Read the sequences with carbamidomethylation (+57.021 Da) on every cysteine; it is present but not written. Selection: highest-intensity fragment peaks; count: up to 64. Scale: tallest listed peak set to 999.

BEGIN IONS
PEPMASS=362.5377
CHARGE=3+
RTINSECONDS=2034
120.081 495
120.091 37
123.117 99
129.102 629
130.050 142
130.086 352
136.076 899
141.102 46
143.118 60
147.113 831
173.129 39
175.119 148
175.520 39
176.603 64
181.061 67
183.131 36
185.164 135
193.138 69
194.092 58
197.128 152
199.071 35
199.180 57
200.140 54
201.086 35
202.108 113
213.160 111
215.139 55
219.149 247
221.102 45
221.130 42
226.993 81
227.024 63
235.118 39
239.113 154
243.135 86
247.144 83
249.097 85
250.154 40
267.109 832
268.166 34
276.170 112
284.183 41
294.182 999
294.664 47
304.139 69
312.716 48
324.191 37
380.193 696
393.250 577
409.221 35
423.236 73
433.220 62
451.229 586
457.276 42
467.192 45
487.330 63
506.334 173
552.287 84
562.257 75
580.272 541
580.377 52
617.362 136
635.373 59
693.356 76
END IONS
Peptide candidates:
* HELAEIVFK: confident, 99%
Calculated monoisotopic mass: 1084.5917 Da
Intensity explained: 74%
Bond coverage: 7 of 8
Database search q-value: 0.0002
Source protein: Small ribosomal subunit protein uS17m (MRPS17, Q9Y2R5)
Location: 79-87
Order taken from the database: H1-E2
Ion assignments: 147.113 y1 +K, 294.182 y2 +F, 393.250 y3 +V, 197.128 y3²⁺, 506.334 y4 +I, 635.373 y5 +E, 267.109 b2 +HE, 380.193 b3 +L, 451.229 b4 +A, 580.272 b5 +E, 693.356 b6 +I, 129.102 y1-H2O, 130.086 y1-NH3, 276.170 y2-H2O, 617.362 y5-H2O, 249.097 b2-H2O, 433.220 b4-H2O, 562.257 b5-H2O, 239.113 a2, 423.236 a4, 185.164 int(IV-CO), 201.086 int(AE), 213.160 int(IV), 215.139 int(EL-CO), 219.149 int(VF-CO), 243.135 int(EL), 247.144 int(VF), 120.081 imm F

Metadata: organism=Homo sapiens. enzyme=trypsin. Fragmentation was carried out by HCD, with Orbitrap Exploris 480 as the instrument.